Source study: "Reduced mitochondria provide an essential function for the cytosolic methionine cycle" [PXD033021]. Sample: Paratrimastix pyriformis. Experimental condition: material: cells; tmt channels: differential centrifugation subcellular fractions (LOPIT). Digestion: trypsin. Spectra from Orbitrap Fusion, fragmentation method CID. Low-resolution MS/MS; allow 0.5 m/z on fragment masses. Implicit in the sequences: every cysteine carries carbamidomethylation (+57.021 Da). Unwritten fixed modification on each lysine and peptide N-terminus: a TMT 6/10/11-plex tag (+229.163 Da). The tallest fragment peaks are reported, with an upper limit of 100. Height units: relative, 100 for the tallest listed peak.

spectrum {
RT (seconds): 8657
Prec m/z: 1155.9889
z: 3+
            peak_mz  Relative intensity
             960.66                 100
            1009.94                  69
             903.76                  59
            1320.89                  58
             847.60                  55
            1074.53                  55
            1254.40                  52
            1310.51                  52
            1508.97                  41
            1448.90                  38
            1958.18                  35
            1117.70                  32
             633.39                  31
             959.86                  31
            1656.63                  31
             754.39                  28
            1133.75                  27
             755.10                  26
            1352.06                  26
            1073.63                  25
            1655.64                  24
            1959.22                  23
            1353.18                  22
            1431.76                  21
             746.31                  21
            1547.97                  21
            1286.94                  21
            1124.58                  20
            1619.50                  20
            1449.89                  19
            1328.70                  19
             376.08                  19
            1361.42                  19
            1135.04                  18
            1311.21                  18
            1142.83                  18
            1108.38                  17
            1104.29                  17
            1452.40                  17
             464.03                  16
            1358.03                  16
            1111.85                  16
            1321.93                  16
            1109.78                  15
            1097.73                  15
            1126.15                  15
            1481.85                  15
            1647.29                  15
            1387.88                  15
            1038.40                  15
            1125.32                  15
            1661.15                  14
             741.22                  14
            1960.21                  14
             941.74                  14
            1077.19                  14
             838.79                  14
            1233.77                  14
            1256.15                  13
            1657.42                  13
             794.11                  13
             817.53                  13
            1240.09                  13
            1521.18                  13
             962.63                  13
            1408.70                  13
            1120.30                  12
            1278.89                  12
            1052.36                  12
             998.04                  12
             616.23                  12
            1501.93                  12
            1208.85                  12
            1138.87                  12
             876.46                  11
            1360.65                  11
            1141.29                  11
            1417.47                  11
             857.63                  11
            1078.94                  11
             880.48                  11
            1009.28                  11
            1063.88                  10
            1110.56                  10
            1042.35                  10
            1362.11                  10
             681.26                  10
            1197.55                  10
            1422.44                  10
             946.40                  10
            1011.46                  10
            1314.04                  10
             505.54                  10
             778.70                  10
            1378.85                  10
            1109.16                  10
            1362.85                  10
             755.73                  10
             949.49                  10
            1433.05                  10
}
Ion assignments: {"y2 +EK": 505.54, "y3 +Q": 633.39, "y5 +TI": 847.60, "y6 +I": 960.66, "y8 +CL": 1233.77, "y9 +S": 1320.89, "y10 +Q": 1448.90, "y11 +V": 1547.97, "y12 +I": 1661.15, "y15 +PAE": 1958.18, "y19++": 1286.94, "y21++ +TT": 1387.88, "y22++ +E": 1452.40, "y23++ +V": 1501.93, "b10": 1508.97, "b10++": 755.10, "b13++ +PAE": 903.76, "b14++ +I": 959.86, "b15++ +V": 1009.94, "b18++ +QSC": 1197.55, "b20++ +LI": 1310.51, "b22++ +TI": 1417.47, "b17-H2O++": 1108.38, "b16++ or y7": 1073.63, "y9 isotope": 1321.93, "y10 isotope": 1449.89, "y15 isotope": 1959.22}
First choice: FSVETTGSLKPAEIVQSCLITIQEK 0.99
Mods: only the fixed ones | Calculated monoisotopic mass: 3464.9409 Da | Intensity explained: 42% | Backbone bonds with an ion: 15 of 24 | Protein: DNA-directed RNA polymerase II subunit rpb3 (PAPYR_1158, A0ABQ8UV80) | Residues: 236-260 | Protein's organism: Paratrimastix pyriformis | Observed mass: 3464.945 Da | Order not fixed by the main ion series: F1-S2, G7-K10, P11-E13, T21-I22, E24-K25